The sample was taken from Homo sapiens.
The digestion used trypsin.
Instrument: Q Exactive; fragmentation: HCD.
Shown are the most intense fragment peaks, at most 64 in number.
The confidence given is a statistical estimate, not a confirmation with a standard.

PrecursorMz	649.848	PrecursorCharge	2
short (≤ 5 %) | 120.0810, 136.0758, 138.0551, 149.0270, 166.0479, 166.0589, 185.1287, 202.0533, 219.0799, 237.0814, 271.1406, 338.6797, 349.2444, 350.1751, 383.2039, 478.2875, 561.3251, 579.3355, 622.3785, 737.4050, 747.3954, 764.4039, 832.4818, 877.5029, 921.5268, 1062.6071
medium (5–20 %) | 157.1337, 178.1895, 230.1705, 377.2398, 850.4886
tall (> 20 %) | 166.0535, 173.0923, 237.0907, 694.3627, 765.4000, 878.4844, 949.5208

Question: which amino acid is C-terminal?
Methionine, written M.

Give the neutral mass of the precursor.
In daltons, 1297.681, from (m/z − 1.00728) × 2.

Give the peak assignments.
166.0535 y1, 237.0907 y2, 350.1751 y3, 377.2398 b1, 478.2875 b2, 579.3355 b3, 694.3627 b4, 765.4000 b5, 878.4844 b6, 949.5208 b7, 1062.6071 b8, 173.0923 y2-64, 219.0799 y2-18, 561.3251 b3-18, 747.3954 b5-18, 349.2444 a1, 737.4050 a5, 850.4886 a6, 921.5268 a7, 157.1337 int AI-28, 185.1287 int AI, 120.0810 imm(F), 230.1705 whole tag

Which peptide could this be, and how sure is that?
{"[TMT6plex]-FTTDAIALAM[Oxidation]": "99%"}

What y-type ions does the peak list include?
y1, y2 and y3.

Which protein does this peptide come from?
Proteasome subunit beta type-9 (PSMB9, P28065), residues 174 to 183.

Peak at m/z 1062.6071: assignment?
m/z 1062.6071 is due to b8, that is, the first 8 residues (FTTDAIAL), charge 1+.

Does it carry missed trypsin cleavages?
No missed cleavages.